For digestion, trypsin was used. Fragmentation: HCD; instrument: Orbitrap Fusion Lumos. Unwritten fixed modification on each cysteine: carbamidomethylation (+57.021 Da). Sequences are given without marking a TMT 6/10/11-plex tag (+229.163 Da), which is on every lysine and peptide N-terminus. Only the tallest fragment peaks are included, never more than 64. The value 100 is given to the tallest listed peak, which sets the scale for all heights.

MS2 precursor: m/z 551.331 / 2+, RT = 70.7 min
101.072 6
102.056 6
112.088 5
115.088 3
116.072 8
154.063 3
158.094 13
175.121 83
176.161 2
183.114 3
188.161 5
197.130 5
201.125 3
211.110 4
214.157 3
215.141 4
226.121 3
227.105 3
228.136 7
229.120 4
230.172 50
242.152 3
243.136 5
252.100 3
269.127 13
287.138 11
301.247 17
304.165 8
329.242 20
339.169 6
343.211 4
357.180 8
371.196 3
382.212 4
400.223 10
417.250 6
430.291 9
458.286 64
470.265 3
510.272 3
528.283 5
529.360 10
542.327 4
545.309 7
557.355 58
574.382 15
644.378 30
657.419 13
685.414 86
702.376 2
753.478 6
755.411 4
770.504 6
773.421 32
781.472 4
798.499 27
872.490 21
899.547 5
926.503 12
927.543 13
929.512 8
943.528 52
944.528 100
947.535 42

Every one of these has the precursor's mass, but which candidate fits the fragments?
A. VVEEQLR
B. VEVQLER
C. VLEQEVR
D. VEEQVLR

B fits best. The matched b and y ions number 6 for A, 12 for B, 4 for C and 6 for D.

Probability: 99%
Matched peaks: b(4)+ at 685.414; y(1)+ at 175.121; b(2)+ at 458.286; b(3)+ at 557.355; whole tag at 230.172; y(6)+ at 773.421; y(5)+ at 644.378; b(5)+ at 798.499; b(1)+ at 329.242; a(1)+ at 301.247; a(4)+ at 657.419; y(1)-NH3+ at 158.094; b(6)+ at 927.543; y(2)-NH3+ at 287.138; a(3)+ at 529.360; y(3)-NH3+ at 400.223; a(2)+ at 430.291; int. EVQ at 357.180; y(2)+ at 304.165; y(4)+ at 545.309; int. VQ at 228.136; immonium Q at 101.072; immonium E at 102.056; int. EVQ-H2O at 339.169; a(5)+ at 770.504; y(3)+ at 417.250; y(4)-NH3+ at 528.283; a(6)+ at 899.547; int. LE at 243.136; immonium R-NH3 at 112.088; b(5)-NH3+ at 781.472; int. EV at 229.120; precursor-H2O++ at 542.327; y(6)-H2O+ at 755.411; int. LE-CO at 215.141; int. EV-H2O at 211.110; int. EV-CO at 201.125; int. EVQL at 470.265; int. QLE at 371.196; int. QL at 242.152; int. QL-CO at 214.157